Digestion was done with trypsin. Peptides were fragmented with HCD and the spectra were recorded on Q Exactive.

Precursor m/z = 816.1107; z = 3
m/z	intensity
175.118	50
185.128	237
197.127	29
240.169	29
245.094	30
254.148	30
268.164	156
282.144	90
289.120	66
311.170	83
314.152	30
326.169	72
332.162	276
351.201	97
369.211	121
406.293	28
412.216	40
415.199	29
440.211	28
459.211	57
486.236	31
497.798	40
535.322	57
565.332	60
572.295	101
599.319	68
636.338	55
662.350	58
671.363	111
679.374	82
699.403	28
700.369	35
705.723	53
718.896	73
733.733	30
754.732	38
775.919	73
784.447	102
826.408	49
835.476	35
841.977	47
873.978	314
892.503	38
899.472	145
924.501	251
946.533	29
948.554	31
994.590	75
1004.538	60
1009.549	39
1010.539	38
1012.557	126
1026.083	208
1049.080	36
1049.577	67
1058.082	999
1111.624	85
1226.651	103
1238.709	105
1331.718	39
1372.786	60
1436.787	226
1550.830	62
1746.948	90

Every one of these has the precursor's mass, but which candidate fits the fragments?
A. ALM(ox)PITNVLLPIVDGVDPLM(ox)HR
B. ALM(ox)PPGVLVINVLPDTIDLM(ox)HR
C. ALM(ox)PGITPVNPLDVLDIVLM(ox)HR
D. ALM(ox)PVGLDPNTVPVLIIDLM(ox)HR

C = ALM(ox)PGITPVNPLDVLDIVLM(ox)HR. Matches (b and y ions) = 7 for A, 7 for B, 23 for C and 7 for D.

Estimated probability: 0.99
Annotated peaks:
175.118: y1
459.211: y3
572.295: y4
671.363: y5
784.447: y6
899.472: y7
1012.557: y8
1111.624: y9
1226.651: y10
1436.787: y12
718.896: y12++
1550.830: y13
775.919: y13++
1746.948: y15
873.978: y15++
924.501: y16++
1009.549: y18++
1058.082: y19++
705.723: y19+++
754.732: y20+++
185.128: b2
332.162: b3
486.236: b5
599.319: b6
700.369: b7
835.476: y7-CH4SO
948.554: y8-CH4SO
1372.786: y12-CH4SO
841.977: y15-CH4SO++
892.503: y16-CH4SO++
1026.083: y19-CH4SO++
1049.080: y19-H2O++
268.164: b3-CH4SO
314.152: b3-H2O
535.322: b6-CH4SO
946.533: b10-CH4SO
197.127: int. PV
245.094: int. M(ox)P
311.170: int. PVN
326.169: int. PLD
369.211: int. PGIT
412.216: int. TPVN
415.199: int. LM(ox)PG
440.211: int. NPLD
565.332: int. PGITPV
1049.577: y19-H2O++ M+1